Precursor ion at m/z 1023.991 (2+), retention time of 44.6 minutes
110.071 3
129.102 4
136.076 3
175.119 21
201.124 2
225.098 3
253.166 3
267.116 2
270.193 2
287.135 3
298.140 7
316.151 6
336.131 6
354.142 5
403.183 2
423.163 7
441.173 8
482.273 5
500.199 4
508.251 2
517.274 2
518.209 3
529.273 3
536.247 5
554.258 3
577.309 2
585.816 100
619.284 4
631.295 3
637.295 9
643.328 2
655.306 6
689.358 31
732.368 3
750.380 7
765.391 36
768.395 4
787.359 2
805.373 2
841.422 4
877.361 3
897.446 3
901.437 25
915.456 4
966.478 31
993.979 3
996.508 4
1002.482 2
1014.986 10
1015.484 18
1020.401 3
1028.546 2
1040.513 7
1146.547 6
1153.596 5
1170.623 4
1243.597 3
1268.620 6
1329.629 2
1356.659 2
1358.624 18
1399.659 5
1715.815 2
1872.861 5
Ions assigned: 175.119 [y1] | 517.274 [y4] | 689.358 [y6] | 901.437 [y8] | 529.273 [y9^2+] | 1170.623 [y10] | 585.816 [y10^2+] | 643.328 [y11^2+] | 765.391 [y13^2+] | 966.478 [y17^2+] | 316.151 [b3] | 403.183 [b4] | 518.209 [b5] | 631.295 [b6] | 877.361 [b8] | 1146.547 [b10] | 1243.597 [b11] | 1358.624 [b12] | 1872.861 [b17] | 287.135 [y2-NH3] | 787.359 [y7-NH3] | 1040.513 [y9-NH3] | 1153.596 [y10-NH3] | 1268.620 [y11-NH3] | 1399.659 [y12-NH3] | 298.140 [b3-H2O] | 500.199 [b5-H2O] | 1014.986 [parent-H2O^2+] | 1015.484 [parent-NH3^2+] | 201.124 [SI internal] | 270.193 [IR internal] | 482.273 [DIRP internal]
First choice: DSISDLMDIRPDTANVER
Probability: 0.99
Close rivals: none in contention
Mods: none; Formula: C83H139N25O33S; Bond coverage: 13 of 17; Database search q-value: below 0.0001; Precursor neutral mass: 2045.967 Da

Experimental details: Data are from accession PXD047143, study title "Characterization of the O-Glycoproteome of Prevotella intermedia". The biological material was derived from Prevotella intermedia ATCC 25611 = DSM 20706. The sample: strain: ATCC 25611. Proteolysis: trypsin. Acquired on Orbitrap Fusion Lumos.